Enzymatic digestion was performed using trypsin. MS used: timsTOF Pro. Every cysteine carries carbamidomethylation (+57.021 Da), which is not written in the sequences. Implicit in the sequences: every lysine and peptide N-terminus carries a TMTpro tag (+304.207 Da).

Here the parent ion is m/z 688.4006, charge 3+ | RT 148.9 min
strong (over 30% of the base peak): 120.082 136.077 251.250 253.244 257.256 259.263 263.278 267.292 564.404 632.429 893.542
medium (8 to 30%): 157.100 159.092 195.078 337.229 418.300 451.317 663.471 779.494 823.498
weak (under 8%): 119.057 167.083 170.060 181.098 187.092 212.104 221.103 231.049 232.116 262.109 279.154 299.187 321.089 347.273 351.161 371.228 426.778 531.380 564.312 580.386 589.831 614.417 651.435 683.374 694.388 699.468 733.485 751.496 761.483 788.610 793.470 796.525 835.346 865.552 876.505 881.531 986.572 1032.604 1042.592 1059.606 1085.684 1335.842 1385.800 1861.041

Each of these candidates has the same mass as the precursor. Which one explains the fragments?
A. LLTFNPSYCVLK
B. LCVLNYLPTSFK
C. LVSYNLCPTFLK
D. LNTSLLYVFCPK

LLTFNPSYCVLK, labeled A. Totals of matched b and y ions: 10 for A, 2 for B, 3 for C and 2 for D.

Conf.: 99%
Identified fragments: 451.317 y1, 564.404 y2, 663.471 y3, 823.498 y4, 986.572 y5, 418.300 b1, 531.380 b2, 632.429 b3, 779.494 b4, 893.542 b5, 614.417 b3-H2O, 761.483 b4-H2O, 876.505 b5-NH3, 1059.606 b7-H2O, 120.082 Imm-F, 136.077 Imm-Y